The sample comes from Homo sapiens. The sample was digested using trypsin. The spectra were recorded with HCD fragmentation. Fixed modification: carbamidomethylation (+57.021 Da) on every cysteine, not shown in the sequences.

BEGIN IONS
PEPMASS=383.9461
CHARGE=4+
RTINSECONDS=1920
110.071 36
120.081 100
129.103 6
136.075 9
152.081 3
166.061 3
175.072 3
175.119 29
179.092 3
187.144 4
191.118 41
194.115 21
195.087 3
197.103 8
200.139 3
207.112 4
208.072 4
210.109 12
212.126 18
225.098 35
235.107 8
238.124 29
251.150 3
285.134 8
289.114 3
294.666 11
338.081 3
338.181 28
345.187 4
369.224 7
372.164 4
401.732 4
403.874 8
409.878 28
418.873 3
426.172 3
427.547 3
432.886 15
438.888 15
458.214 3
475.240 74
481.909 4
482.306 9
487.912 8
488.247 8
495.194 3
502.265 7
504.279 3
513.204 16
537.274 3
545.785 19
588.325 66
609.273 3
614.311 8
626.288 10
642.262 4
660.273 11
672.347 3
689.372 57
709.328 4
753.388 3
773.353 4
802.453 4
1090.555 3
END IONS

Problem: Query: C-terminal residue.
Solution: R (arginine).

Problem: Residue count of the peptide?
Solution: The peptide is 13 residues long.

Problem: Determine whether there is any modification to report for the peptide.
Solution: No reportable modification.

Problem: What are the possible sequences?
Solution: AFSHSSNLTLHYR
Estimated probability: 99%

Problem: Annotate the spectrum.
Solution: 120.08 = imm(F); 475.24 = y3; 588.33 = y4; 689.37 = y5; 191.12 = a2; 110.07 = imm(H); 225.10 = internal SH; 175.12 = y1; 238.12 = y3^2; 409.88 = y10^3; 338.18 = y2; 545.79 = y9^2; 438.89 = y11^3; 294.67 = y4^2; 136.08 = imm(Y); 488.25 = y12^3 13C; 197.10 = internal SH-CO; 614.31 = y10^2; 235.11 = internal FS; 487.91 = y12^3; 502.27 = y8^2; 372.16 = internal FSH; 802.45 = y6; 345.19 = y5^2; 401.73 = y6^2; 207.11 = internal FS-CO; 458.21 = y3-NH3; 672.35 = y5-NH3; 426.17 = internal HSSN; 251.15 = internal LH; 175.07 = internal SS; 537.27 = y9-NH3^2; 289.11 = internal SSN; 1090.56 = y9

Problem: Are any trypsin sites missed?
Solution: It has none.

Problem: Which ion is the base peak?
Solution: The peak at m/z 120.081 is imm(F): the immonium ion of phenylalanine.

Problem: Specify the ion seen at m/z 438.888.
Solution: Peak at m/z 438.888, assigned y11^3: the last 11 residues (SHSSNLTLHYR), charge 3+.